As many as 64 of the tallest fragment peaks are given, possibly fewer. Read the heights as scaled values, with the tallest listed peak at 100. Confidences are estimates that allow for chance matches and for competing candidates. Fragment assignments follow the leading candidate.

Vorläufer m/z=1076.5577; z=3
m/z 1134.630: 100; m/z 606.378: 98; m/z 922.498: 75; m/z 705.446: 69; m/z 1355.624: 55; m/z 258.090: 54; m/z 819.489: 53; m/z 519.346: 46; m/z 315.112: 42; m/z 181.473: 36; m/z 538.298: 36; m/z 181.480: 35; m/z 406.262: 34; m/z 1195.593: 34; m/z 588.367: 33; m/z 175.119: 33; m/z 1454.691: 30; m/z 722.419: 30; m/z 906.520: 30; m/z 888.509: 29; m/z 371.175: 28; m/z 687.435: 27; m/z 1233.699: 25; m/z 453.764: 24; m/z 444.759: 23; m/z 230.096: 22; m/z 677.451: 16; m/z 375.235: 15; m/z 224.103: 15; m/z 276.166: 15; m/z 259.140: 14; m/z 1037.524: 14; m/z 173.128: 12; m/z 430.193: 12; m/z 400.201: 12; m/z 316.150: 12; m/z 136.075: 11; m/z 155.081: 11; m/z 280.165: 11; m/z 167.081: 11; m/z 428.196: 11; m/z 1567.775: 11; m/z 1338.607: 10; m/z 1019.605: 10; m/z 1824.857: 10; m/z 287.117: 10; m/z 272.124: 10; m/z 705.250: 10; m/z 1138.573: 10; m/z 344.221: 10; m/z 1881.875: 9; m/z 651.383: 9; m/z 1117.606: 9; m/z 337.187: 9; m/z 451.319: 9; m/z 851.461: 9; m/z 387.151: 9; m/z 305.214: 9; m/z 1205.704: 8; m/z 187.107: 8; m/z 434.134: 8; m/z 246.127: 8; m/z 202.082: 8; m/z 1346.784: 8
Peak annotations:
- y_1, 175.12
- y_2, 276.17
- y_3, 375.24
- y_4, 538.30
- y_5, 651.38
- y_6, 722.42
- y_7, 851.46
- y_8, 922.50
- y_9, 1037.52
- y_10, 1138.57
- y_11, 1195.59
- y_12, 1355.62
- y_13, 1454.69
- y_14, 1567.78
- y_16, 1824.86
- y_17, 1881.88
- b_1, 406.26
- b_2, 519.35
- b_3, 606.38
- b_4, 705.45
- b_5, 819.49
- b_6, 906.52
- b_7, 1019.61
- b_8, 1134.63
- b_9, 1233.70
- b_10, 1346.78
- y_2-NH3, 259.14
- y_12-NH3, 1338.61
- b_3-H2O, 588.37
- b_4-H2O, 687.44
- b_6-H2O, 888.51
- b_8-NH3, 1117.61
- a_4, 677.45
- a_9, 1205.70
- internal-GP, 155.08
- internal-SV, 187.11
- internal-NS, 202.08
- internal-PC[+57.0215]-CO, 230.10
- internal-PC[+57.0215], 258.09
- internal-AEA, 272.12
- internal-GPC[+57.0215], 315.11
- internal-SLD, 316.15
- internal-PC[+57.0215]L, 371.18
- internal-DAEA, 387.15
- internal-LGPC[+57.0215], 428.20
- internal-NSLD, 430.19
- internal-C[+57.0215]GTD, 434.13
- immonium Y, 136.08
- tag ion, 305.21
Best hit: [+304.2071]-TLSVNSLDVLGPC[+57.0215]LVC[+57.0215]GTDAEAIYVTR, firm, 99%
PTMs: a TMTpro tag on the N-terminus, carbamidomethylation on C13 and carbamidomethylation on C16; Bond coverage: 25 of 26; Protein match: Nucleoporin Nup43 (Nup43, P59235); Protein positions: 350-376; Species: Mus musculus; Neutral mass: 3226.651 Da; Residues whose order the peaks leave open: P12-C13

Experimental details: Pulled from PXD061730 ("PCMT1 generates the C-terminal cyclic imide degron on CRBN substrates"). The study covers Homo sapiens and Mus musculus. Conditions of this sample: run type: fraction series; material: hippocampus; tmt channels: wild type and Crbn knockout mice (4 each); fraction: 14. Digest: trypsin. The spectra come from Orbitrap Eclipse, and fragmentation was by HCD.